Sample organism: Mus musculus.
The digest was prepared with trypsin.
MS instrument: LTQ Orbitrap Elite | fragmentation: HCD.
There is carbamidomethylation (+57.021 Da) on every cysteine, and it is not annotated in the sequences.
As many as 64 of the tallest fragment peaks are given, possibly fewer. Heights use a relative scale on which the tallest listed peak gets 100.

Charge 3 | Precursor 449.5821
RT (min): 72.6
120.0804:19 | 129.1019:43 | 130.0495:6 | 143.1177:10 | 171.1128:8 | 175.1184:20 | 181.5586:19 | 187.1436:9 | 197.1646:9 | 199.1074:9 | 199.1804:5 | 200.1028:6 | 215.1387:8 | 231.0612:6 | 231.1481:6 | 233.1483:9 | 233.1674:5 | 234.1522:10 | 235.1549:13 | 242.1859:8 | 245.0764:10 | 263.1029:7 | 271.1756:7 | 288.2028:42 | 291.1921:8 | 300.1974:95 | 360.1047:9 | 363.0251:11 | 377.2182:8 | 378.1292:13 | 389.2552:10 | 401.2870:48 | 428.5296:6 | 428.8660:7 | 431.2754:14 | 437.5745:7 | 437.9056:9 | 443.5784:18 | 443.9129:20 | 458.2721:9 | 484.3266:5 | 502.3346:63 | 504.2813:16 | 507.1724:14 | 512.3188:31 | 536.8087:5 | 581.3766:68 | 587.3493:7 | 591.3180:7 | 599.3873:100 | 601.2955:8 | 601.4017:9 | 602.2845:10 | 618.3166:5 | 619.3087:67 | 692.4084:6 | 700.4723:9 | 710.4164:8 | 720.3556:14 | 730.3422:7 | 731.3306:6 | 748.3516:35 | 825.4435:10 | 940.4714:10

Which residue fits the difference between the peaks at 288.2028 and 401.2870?
The match is leucine or isoleucine (L/I): gap 113.0842, residue mass 113.0841.

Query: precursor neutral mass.
Mass (neutral) 1345.724 Da, computed as (m/z − 1.00728) × 3.

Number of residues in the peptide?
The peptide has 11 residues.

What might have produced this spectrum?
KIFDDEPTIIR
Probability correct: 0.99
Close rivals: none close

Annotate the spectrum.
599.3873 (y(5)) | 300.1974 (y(5)²⁺) | 581.3766 (y(5)-H2O) | 619.3087 (b(5)) | 502.3346 (y(4)) | 401.2870 (y(3)) | 288.2028 (y(2)) | 748.3516 (b(6)) | 175.1184 (y(1)) | 443.9129 (p-H2O³⁺ iso1) | 120.0804 (immonium F) | 443.5784 (p-H2O³⁺) | 504.2813 (b(4)) | 720.3556 (a(6)) | 507.1724 (int(FDDE)) | 378.1292 (int(FDD)) | 389.2552 (b(3)) | 602.2845 (b(5)-NH3) | 245.0764 (int(DE)) | 940.4714 (y(8)-H2O) | 825.4435 (y(7)-H2O) | 360.1047 (int(DDE)) | 187.1436 (int(TI-CO)) | 199.1074 (int(PT)) | 215.1387 (int(TI)) | 291.1921 (y(5)-H2O²⁺) | 242.1859 (b(2)) | 601.2955 (b(5)-H2O) | 710.4164 (y(6)-H2O) | 171.1128 (int(PT-CO)) | 263.1029 (int(FD)) | 591.3180 (a(5)) | 730.3422 (b(6)-H2O) | 271.1756 (y(2)-NH3) | 231.0612 (int(DD)) | 731.3306 (b(6)-NH3) | 484.3266 (y(4)-H2O)